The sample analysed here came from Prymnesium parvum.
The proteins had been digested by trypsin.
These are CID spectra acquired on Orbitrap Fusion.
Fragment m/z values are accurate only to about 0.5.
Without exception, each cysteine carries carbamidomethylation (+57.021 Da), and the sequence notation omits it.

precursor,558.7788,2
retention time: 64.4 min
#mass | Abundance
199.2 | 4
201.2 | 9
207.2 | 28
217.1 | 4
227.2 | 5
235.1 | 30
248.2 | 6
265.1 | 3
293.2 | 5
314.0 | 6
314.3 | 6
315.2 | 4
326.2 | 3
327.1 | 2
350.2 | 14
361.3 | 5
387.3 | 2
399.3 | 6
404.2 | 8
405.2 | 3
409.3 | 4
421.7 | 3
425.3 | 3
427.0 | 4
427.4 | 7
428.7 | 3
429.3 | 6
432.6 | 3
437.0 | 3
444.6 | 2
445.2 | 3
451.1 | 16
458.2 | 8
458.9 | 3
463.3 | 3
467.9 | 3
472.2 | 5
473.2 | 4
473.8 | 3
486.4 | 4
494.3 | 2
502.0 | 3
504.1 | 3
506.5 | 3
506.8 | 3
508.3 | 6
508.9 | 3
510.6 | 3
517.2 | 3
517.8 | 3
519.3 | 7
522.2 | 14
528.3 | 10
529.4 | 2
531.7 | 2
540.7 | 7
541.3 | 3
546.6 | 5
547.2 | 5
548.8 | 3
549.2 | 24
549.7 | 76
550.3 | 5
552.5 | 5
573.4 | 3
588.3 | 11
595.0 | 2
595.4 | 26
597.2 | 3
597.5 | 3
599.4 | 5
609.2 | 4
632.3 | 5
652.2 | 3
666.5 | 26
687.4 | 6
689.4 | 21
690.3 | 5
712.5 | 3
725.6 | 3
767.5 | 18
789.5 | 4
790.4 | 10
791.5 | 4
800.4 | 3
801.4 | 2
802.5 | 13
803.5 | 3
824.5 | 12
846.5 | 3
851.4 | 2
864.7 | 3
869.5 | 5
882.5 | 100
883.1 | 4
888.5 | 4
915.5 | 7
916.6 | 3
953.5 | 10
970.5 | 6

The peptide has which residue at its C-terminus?
It is lysine (K).

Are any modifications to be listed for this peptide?
None to report.

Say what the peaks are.
207.2 (a2); 217.1 (b2-H2O); 235.1 (b2); 248.2 (y2); 350.2 (b3); 361.3 (y3); 451.1 (b4); 508.3 (y4); 522.2 (b5); 549.7 (precursor-H2O 2+); 595.4 (y5); 609.2 (b6); 666.5 (y6); 767.5 (y7); 851.4 (b8-H2O); 869.5 (b8); 882.5 (y8); 953.5 (y9); 970.5 (b9)

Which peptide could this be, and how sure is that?
- YADTASFLTK (confidence 99%)

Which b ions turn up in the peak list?
b2, b3, b4, b5, b6, b8 and b9.